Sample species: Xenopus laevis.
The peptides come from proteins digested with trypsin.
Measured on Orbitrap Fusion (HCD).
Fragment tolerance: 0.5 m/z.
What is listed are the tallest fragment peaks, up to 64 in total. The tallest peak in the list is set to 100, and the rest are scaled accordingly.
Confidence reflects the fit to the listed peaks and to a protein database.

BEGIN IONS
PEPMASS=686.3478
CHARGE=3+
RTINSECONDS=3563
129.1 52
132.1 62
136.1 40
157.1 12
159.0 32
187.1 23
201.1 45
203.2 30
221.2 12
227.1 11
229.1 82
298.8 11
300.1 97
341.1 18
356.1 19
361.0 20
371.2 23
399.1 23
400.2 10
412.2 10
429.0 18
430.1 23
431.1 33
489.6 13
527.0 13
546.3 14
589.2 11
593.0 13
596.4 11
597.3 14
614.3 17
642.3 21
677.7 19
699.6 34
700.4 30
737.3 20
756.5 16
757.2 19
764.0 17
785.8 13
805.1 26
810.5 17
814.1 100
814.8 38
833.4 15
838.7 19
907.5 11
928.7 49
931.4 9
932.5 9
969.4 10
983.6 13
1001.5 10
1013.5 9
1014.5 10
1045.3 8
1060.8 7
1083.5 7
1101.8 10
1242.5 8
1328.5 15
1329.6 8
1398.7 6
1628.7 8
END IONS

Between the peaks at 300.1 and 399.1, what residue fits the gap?
Peak-to-peak difference 99.0; matches valine (V), residue mass 99.1.

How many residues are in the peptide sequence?
Residue count: 19.

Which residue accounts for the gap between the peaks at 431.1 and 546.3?
The peaks are 115.2 apart, matching aspartate (D) with residue mass 115.0.

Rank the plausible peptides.
VEAVKSPVDKDDDIDIDAI
Confidence in the match: 99%

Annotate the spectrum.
{"b15(2+)": 814.1, "b3": 300.1, "b2": 229.1, "y1": 132.1, "a2": 201.1, "b13(2+)": 699.6, "y4": 431.1, "y2": 203.2, "b4": 399.1, "a4": 371.2, "b12(2+)": 642.3, "b7(2+)": 356.1, "b8": 810.5, "b6": 614.3, "b14(2+)": 756.5, "y5": 546.3, "b6-17": 597.3, "b9-18": 907.5, "b6-18": 596.4, "b13": 1398.7}

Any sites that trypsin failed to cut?
Yes: after K5 and K10 (2 in all).

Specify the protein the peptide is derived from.
Eukaryotic translation initiation factor 5 (eif5.S, Q8AVM2), residues 416 to 434; it is shared, with other genes numbering 1.

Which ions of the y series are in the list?
y1, y2, y4 and y5.